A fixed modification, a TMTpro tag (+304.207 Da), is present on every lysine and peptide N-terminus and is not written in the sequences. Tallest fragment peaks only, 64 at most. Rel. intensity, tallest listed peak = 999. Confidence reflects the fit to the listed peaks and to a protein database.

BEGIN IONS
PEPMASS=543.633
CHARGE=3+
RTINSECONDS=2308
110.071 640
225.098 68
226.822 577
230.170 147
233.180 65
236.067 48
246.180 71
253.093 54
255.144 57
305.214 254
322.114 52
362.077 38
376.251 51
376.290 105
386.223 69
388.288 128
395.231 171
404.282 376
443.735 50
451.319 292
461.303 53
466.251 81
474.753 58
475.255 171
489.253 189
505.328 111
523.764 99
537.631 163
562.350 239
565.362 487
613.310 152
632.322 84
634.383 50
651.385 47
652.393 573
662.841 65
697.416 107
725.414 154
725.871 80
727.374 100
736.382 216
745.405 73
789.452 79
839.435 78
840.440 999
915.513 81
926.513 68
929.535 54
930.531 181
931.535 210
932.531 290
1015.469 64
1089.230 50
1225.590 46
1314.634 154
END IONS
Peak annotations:
ion	m/z
y1	451.319
y2	565.362
y3	652.393
y4	789.452
y4++	395.231
y8++	613.310
b1	404.282
b2	505.328
b3	562.350
b4	725.414
b5	840.440
b6++	489.253
y3-H2O	634.383
y4-H2O++	386.223
y5-H2O++	443.735
b7-H2O++	523.764
a1	376.290
a4	697.416
precursor-H2O+++	537.631
internal-HS	225.098
internal-DH	253.093
imm. H	110.071
cleaved tag	305.214
Leading candidate: VTGYDHSNK (0.99)
Mods: only the fixed ones
Formula: C59[13C]14H115N15[15N]4O22
Calculated mass: 1627.8815 Da
Explained intensity: 61%
Protein match: Fe-S oxidoreductase (Bd1940, Q6MLR6)
Species: Bdellovibrio bacteriovorus
Observed mass: 1627.877 Da
Order taken from the database: none

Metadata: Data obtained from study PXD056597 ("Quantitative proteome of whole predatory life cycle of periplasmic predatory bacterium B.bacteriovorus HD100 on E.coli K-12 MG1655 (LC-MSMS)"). Source organism: Bdellovibrio bacteriovorus HD100. Recorded for this sample: strain: HD100 and K-12 MG1655; material: cell pellet; genotype: wild type; medium: Ca/HEPES buffer. Protein digestion was performed with trypsin. MS/MS acquired on Orbitrap Fusion Lumos.